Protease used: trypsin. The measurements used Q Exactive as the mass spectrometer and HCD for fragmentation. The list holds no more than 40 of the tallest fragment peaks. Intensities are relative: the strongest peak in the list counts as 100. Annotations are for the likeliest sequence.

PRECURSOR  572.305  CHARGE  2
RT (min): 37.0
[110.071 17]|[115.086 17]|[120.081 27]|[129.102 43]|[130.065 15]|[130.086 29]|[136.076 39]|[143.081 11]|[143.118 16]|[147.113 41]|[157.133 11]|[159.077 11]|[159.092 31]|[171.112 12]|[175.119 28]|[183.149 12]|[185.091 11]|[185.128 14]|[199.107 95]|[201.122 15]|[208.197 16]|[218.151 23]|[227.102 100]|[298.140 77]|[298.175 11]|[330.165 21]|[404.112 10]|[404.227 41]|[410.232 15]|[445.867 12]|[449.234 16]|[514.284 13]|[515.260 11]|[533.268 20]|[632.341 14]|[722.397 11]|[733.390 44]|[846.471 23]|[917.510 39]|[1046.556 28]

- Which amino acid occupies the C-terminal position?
  Lysine (K)

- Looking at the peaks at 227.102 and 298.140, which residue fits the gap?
  Observed 71.038, residue mass 71.037, matched to alanine (A).

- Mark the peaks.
  b2: 227.10
a2: 199.11
b3: 298.14
y6: 733.39
y1-H2O: 129.10
y3: 404.23
y1: 147.11
y8: 917.51
imm(W): 159.09
y1-NH3: 130.09
y9: 1046.56
y2: 218.15
y7: 846.47
TVE internal: 330.17
y4: 533.27
y2-NH3: 201.12
AI internal: 185.13
y5: 632.34
AI-CO internal: 157.13
y4-H2O: 515.26

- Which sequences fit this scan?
  PEAITVEWAK (almost certain)

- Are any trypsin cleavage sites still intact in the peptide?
  No, none.

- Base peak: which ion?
  The peak at m/z 227.102 belongs to b2, i.e. the first 2 residues (PE), charge 1+.